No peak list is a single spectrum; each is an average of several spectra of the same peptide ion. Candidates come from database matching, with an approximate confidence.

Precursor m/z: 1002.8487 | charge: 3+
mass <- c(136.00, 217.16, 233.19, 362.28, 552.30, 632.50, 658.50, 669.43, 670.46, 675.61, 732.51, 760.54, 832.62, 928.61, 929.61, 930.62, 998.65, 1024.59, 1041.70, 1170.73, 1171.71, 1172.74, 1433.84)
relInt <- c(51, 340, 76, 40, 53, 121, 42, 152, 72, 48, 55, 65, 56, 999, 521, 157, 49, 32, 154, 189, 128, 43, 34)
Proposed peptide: M(ox)ITPYFALTHSVAMGSIEIPAQGSEVIK
Confidence: long shot
Runners-up: MITPYFALTHSVAM(ox)GSIEIPAQGSEVIK - long shot
The site of the modification is ambiguous.
Labelled peaks under the best match:
- y9, 928.61
- y9+i, 929.61
- y11, 1170.73
- y10, 1041.70
- y11+i, 1171.71
- y6, 632.50
- a2, 233.19
- y7, 760.54
- b3, 362.28
- y10-NH3, 1024.59

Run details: The sample originates from Zea mays. The fragments were produced by HCD. Low-resolution MS/MS; allow 0.5 m/z on fragment masses.